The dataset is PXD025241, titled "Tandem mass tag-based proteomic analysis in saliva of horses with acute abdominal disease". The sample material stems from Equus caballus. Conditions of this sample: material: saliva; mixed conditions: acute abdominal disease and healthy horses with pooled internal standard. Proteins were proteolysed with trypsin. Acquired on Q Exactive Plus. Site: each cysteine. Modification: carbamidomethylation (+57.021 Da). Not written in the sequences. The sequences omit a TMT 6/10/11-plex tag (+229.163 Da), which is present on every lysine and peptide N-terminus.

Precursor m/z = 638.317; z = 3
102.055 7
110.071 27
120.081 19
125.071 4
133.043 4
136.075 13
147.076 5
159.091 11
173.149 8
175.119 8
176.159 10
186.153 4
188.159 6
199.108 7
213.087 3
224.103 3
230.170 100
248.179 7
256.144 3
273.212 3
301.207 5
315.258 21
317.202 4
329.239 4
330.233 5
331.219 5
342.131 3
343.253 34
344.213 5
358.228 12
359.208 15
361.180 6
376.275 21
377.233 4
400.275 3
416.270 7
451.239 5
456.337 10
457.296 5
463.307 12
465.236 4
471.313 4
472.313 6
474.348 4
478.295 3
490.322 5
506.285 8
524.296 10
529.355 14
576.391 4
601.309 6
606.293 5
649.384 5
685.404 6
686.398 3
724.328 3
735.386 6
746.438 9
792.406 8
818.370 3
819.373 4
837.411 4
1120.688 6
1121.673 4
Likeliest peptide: VAYGDGHFITFDGER
Probability correct: 0.90
Modified residues: only the fixed ones
Elemental formula: C84[13C]4H126N21[15N]O26
Calculated mass: 1911.9318 Da
Explained intensity: 37%
From protein: VWFD domain-containing protein (A0A3Q2HF40)
Position in protein: 811-825
Precursor neutral mass: 1911.929 Da
Residues the ladder does not order: Y3-D5, T10-D12, G13-E14
Labelled peaks: 175.119: y1, 361.180: y3, 724.328: y6, 837.411: y7, 329.239: b1, 400.275: b2, 735.386: b5, 792.406: b6, 465.236: b7++, 102.055: imm(E), 110.071: imm(H), 120.081: imm(F), 136.075: imm(Y), 230.170: tag ion